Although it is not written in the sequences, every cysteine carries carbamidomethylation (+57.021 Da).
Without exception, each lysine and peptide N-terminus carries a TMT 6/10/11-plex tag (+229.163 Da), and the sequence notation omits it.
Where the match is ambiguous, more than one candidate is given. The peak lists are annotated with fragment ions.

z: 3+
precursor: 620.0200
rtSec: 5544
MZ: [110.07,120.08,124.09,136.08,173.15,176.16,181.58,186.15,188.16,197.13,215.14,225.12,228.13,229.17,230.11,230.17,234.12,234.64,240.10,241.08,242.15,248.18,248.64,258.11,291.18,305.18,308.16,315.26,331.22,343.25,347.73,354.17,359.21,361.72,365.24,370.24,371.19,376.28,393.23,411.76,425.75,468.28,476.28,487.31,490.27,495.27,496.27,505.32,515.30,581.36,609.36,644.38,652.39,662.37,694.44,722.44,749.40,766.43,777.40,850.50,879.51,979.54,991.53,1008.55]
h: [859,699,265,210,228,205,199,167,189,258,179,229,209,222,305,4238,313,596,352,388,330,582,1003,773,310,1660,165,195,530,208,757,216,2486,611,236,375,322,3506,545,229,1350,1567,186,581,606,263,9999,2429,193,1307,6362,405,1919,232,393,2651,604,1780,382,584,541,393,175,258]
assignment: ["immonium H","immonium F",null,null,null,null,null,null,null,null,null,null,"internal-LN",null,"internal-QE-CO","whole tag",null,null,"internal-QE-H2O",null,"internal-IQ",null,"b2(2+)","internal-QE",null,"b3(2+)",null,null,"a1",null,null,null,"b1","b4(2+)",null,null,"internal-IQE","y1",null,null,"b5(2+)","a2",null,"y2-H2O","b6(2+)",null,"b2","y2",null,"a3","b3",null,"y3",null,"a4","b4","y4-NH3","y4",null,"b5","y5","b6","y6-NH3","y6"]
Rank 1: EHLIQELNFEK
Est. probability: 99%
Molecular formula: C79[13C]8H138N18[15N]2O24 | Monoisotopic mass: 1857.0402 Da | Share of listed intensity explained: 85% | Protein: RB1-inducible coiled-coil protein 1 (Rb1cc1, Q9ESK9) | Taxon: Mus musculus | Neutral mass: 1857.038 Da

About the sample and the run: The sample analysed here came from Mus musculus. Sample details: strain: C57BL/6J background; material: hippocampus; time: postnatal day 20; extract: total proteome (phospho-enrichment flow-through), high-pH reversed-phase fraction; tmt mix: 5 control and 5 Ndr1/2 double knockout hippocampi; fraction: high-pH fraction 4. The peptides result from digestion with trypsin. For these measurements the instrument was Orbitrap Eclipse and fragmentation was done by HCD.